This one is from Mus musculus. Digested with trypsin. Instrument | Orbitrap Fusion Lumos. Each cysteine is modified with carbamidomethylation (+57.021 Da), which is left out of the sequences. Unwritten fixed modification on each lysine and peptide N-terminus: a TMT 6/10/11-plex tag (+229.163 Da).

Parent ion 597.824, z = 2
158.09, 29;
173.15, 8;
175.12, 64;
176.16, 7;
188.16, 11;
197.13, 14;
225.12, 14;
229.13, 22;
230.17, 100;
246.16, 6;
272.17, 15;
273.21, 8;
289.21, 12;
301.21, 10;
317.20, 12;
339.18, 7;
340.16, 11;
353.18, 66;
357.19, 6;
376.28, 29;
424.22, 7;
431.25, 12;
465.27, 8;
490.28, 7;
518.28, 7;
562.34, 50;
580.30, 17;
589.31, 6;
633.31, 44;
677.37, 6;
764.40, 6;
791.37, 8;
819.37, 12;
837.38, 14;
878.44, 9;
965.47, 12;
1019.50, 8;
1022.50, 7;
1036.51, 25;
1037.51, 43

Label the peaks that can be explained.
ion	m/z
y(1) +K	376.28
y(3) +GE	562.34
y(4) +D	677.37
y(5) +S	764.40
y(6) +N	878.44
b(1) +S	317.20
b(2) +N	431.25
b(3) +S	518.28
b(4) +D	633.31
b(6) +GE	819.37
a(1)	289.21
a(3)	490.28
a(6)	791.37
prec-NH3²⁺	589.31
whole tag	230.17

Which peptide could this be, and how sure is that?
SNSDGEK [almost certain, 99%]

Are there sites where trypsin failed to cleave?
No missed sites.